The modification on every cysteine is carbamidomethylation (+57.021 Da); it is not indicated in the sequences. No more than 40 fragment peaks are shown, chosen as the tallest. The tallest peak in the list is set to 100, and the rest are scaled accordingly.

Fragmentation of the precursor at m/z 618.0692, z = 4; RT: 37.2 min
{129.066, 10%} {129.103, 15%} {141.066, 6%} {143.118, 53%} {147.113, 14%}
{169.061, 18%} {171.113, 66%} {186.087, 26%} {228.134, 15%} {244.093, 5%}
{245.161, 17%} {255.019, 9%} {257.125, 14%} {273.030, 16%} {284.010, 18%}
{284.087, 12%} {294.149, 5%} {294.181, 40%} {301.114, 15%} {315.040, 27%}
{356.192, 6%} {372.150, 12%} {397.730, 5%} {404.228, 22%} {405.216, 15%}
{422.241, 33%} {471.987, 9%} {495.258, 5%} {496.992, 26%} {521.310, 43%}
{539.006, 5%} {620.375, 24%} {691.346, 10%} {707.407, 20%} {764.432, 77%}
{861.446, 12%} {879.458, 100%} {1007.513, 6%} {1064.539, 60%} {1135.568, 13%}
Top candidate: (+42.01)-KTENDHINLKVAGQDGSVVQFK
Confidence: probable
Other candidates: none close
Modifications: acetylation on the N-terminus; Formula: C107H173N31O36; Calculated monoisotopic mass: 2468.2660 Da; Intensity explained: 80%; Bond coverage: 12 of 21; Protein's organism: Homo sapiens; Precursor neutral mass: 2468.248 Da; Order not shown by the fragments: T2-V11
Peak labels: {"int. AG": 129.066, "y1-H2O": 129.103, "a1": 143.118, "y1": 147.113, "b1": 171.113, "int. GQ": 186.087, "int. IN": 228.134, "int. EN": 244.093, "int. AGQ": 257.125, "y2": 294.181, "int. GQD": 301.114, "int. VAGQ": 356.192, "int. AGQD": 372.150, "y3-H2O": 404.228, "y3-NH3": 405.216, "y3": 422.241, "y9-H2O++": 495.258, "y4": 521.310, "y5": 620.375, "y6": 707.407, "y7": 764.432, "y8-H2O": 861.446, "y8": 879.458, "y9": 1007.513, "y10": 1064.539, "y11": 1135.568}

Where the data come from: The sample originates from Homo sapiens. Frag. method: HCD.